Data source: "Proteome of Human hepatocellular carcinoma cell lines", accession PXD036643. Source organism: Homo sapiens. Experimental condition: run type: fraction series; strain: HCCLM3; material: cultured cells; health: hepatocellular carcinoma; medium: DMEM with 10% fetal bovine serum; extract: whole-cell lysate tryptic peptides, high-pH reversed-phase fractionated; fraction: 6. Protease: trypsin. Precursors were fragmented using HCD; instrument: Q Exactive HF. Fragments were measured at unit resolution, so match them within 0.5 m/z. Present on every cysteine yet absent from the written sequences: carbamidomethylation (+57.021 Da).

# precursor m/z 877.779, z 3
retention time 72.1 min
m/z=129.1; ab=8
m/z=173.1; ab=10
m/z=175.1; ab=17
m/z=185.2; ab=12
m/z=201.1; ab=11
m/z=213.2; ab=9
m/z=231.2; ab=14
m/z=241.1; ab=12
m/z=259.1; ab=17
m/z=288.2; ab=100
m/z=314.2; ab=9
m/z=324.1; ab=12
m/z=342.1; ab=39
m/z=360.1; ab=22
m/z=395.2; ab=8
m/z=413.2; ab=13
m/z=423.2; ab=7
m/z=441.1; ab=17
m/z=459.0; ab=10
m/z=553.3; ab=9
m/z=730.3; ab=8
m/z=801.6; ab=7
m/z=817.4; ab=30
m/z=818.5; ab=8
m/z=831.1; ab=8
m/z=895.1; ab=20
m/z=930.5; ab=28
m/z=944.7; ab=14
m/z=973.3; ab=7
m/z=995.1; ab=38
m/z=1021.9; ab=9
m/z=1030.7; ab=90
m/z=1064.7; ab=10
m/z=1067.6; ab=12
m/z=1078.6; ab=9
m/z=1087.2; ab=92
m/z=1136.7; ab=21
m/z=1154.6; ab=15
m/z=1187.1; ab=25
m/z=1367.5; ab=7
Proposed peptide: no reliable match
Precursor neutral mass: 2630.315 Da